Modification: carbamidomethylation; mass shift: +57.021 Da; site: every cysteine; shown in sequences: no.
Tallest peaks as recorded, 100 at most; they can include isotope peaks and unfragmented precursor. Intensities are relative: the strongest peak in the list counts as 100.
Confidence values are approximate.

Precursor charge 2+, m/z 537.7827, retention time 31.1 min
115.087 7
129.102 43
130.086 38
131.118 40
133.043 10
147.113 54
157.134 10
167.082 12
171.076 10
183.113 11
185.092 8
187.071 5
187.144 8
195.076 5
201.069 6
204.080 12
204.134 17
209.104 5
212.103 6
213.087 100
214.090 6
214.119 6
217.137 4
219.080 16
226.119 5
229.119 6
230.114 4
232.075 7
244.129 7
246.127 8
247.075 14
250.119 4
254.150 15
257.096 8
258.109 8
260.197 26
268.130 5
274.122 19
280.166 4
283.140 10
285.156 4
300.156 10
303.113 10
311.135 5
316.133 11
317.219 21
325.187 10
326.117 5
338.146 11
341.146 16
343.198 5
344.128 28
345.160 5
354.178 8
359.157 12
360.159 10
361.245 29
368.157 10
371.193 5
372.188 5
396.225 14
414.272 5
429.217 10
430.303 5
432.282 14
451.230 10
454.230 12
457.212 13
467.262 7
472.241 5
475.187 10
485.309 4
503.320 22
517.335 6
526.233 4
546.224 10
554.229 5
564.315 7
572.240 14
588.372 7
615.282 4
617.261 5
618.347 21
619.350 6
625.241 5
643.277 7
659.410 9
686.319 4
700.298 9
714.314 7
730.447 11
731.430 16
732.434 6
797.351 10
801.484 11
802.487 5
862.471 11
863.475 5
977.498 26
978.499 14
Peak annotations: 147.113 y1 +K | 260.197 y2 +L | 361.245 y3 +T | 432.282 y4 +A | 503.320 y5 +A | 618.347 y6 +D | 731.430 y7 +I | 862.471 y8 +M | 977.498 y9 +N[+0.9840] | 213.087 b2 +PN[+0.9840] | 344.128 b3 +M | 457.212 b4 +I | 572.240 b5 +D | 643.277 b6 +A | 714.314 b7 +A | 129.102 y1-H2O | 130.086 y1-NH3 | 414.272 y4-H2O | 485.309 y5-H2O | 195.076 b2-H2O | 326.117 b3-H2O | 554.229 b5-H2O | 797.351 b8-H2O | 185.092 a2 | 316.133 a3 | 429.217 a4 | 615.282 a6 | 686.319 a7 | 187.071 internal-DA | 219.080 internal-N[+0.9840]M-CO | 226.119 internal-AAT-H2O | 229.119 internal-ID | 244.129 internal-AAT | 247.075 internal-N[+0.9840]M | 258.109 internal-DAA | 300.156 internal-IDA | 359.157 internal-DAAT | 360.159 internal-N[+0.9840]MI | 371.193 internal-IDAA | 475.187 internal-N[+0.9840]MID | 214.090 b2 M+1 | 619.350 y6 M+1 | 732.434 y7 M+1 | 863.475 y8 M+1 | 978.499 y9 M+1
Potential peptides:
1. PN[+0.9840]MIDAATLK (99%)
Mods: deamidation on N2
Elemental formula: C46H79N11O16S
Monoisotopic mass: 1073.5427 Da
Mass error: +7.6 ppm
Matched intensity: 58%
Cleavages seen: 9 of 9
Protein match: Fibrinogen gamma chain (FGG, P02679)
Protein's organism: Homo sapiens
Neutral mass: 1073.551 Da

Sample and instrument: The sample comes from Homo sapiens. Experimental condition: clinical group: histologically normal; time: adult; material: platelets; extract: basic reversed-phase peptide fractionation; method: basic reversed-phase fractionation, LTQ Orbitrap Velos; fraction: 15. Enzymatic digestion was performed using trypsin. How were the ions fragmented? By HCD.